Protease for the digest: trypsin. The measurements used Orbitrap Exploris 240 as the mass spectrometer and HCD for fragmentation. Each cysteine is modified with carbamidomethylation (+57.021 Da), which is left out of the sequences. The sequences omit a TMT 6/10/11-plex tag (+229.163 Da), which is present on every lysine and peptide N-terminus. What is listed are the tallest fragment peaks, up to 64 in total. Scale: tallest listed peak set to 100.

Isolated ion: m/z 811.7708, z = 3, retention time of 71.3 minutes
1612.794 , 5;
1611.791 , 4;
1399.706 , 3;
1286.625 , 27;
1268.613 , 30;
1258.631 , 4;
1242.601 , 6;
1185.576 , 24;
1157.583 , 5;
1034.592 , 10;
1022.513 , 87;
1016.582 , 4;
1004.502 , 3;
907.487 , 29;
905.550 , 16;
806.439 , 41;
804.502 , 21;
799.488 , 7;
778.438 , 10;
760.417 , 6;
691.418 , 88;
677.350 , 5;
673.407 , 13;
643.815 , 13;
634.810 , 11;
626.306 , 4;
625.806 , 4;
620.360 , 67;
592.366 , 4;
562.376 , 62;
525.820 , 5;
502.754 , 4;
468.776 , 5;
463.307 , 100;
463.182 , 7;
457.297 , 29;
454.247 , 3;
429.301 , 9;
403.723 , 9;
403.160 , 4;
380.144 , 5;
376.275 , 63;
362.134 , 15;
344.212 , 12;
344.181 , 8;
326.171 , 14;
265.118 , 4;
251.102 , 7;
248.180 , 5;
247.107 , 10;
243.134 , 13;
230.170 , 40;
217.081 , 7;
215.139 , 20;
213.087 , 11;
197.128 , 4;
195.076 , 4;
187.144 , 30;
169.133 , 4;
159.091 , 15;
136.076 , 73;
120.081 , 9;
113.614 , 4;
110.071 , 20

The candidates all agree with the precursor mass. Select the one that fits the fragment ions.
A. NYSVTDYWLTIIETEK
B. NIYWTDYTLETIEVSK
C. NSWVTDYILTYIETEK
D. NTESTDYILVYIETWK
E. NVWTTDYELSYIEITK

NIYWTDYTLETIEVSK, listed as B.

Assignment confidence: 0.99
Ion assignments: Imm-Y (136.076), Imm-W (159.091), int(TL-CO) (187.144), int(TL-H2O) (197.128), int(TL) (215.139), int(TD) (217.081), tag ion (230.170), int(LE) (243.134), int(YT-H2O) (247.107), int(YT) (265.118), int(TLE-H2O) (326.171), int(TLE) (344.181), b1+ (344.212), int(TDY-H2O) (362.134), y1+ (376.275), int(TDY) (380.144), int(WTD) (403.160), a2+ (429.301), b2+ (457.297), y2+ (463.307), y3+ (562.376), a3+ (592.366), b3+ (620.360), y4-H2O+ (673.407), y4+ (691.418), y5+ (804.502), b4+ (806.439), y6+ (905.550), b5+ (907.487), b6-H2O+ (1004.502), y7-H2O+ (1016.582), b6+ (1022.513), y7+ (1034.592), a7+ (1157.583), b7+ (1185.576), a8+ (1258.631), b8-H2O+ (1268.613), b8+ (1286.625), b9+ (1399.706), b11-H2O+ (1611.791), b11-H2O+ isotope (1612.794)